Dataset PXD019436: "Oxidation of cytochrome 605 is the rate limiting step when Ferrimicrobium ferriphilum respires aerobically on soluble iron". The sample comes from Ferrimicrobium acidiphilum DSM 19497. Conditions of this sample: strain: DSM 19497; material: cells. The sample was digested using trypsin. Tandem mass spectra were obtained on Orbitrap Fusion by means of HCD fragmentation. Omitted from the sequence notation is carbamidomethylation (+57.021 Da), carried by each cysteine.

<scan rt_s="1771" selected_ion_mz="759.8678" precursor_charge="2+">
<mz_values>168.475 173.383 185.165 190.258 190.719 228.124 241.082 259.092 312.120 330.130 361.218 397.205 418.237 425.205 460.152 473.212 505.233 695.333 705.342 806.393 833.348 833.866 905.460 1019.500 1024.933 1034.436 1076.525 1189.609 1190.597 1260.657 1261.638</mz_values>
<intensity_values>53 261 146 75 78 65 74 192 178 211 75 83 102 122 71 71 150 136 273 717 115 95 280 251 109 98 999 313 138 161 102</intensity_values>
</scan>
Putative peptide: EEALGNVTSLDQDK
Match confidence: 0.99
Modified residues: none
Formula: C62H103N17O27
Precursor mass error: +0.1 ppm
Intensity explained: 68%
Backbone bonds with an ion: 8 of 13
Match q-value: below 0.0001
Species: Ferrimicrobium acidiphilum
Measured neutral mass: 1517.721 Da
Peptide ends: one end was not made by the enzyme
Residues the ladder does not order: S9-L10, D11-K14
Fragment annotation: [(1076.53, "y10"), (806.39, "y7"), (1189.61, "y11"), (905.46, "y8"), (705.34, "y6"), (1019.50, "y9"), (330.13, "b3"), (259.09, "b2"), (312.12, "b3-H2O"), (1260.66, "y12"), (505.23, "y4"), (425.21, "b4-H2O"), (241.08, "b2-H2O")]